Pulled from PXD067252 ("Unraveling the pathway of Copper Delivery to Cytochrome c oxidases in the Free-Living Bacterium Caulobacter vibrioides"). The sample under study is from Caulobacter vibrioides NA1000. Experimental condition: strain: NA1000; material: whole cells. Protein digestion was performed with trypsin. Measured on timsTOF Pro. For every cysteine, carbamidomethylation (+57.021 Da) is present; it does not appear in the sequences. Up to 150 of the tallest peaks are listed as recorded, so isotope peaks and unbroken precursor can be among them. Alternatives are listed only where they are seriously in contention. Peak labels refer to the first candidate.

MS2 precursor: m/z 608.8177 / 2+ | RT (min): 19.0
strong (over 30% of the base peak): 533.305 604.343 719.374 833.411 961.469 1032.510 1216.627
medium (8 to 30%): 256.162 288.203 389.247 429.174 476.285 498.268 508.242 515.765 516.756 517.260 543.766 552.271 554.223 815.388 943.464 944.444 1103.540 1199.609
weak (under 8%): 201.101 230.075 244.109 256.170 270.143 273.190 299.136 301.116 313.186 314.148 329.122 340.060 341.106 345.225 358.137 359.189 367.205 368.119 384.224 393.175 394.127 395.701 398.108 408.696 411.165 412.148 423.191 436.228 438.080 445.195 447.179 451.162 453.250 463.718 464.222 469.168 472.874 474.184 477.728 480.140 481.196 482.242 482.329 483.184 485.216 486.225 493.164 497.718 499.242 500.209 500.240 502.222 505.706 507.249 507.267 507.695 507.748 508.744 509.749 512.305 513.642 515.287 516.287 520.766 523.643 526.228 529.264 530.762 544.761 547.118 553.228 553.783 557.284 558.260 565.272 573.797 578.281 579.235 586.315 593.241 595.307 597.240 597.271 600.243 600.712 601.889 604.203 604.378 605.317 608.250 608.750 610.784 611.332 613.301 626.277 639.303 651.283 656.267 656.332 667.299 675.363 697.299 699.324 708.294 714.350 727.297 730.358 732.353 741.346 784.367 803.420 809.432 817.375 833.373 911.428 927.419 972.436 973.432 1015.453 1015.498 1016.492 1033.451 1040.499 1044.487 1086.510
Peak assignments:
  288.203 y2 +LR
  389.247 y3 +T
  476.285 y4 +S
  533.305 y5 +G
  604.343 y6 +A
  719.374 y7 +D
  833.411 y8 +N
  961.469 y9 +Q
  1032.510 y10 +A
  516.756 y10++
  1103.540 y11 +A
  552.271 y11++
  256.162 b3 +IAA
  384.224 b4 +Q
  498.268 b5 +N
  613.301 b6 +D
  741.346 b8 +AG
  515.287 y5-H2O
  815.388 y8-H2O
  408.696 y8-NH3++
  943.464 y9-H2O
  944.444 y9-NH3
  507.748 y10-H2O++
  508.242 y10-NH3++
  1086.510 y11-NH3
  543.766 y11-NH3++
  667.299 b7-NH3
  911.428 b10-H2O
  1216.627 precursor
  301.116 internal NDA
  314.148 internal AQN
  358.137 internal QND
  429.174 internal AQND
  508.744 y10-NH3++ isotope
  517.260 y10++ isotope
Likeliest peptide: IAAQNDAGSTLR [confident, 99%]
Modified residues: none
Explained intensity: 60%
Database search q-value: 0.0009
From protein: Type I protein secretion ATP-binding protein RsaD (rsaD, A0A0H3C5F7)
Location: 190-201
Species: Caulobacter vibrioides
Order not shown by the fragments: L11-R12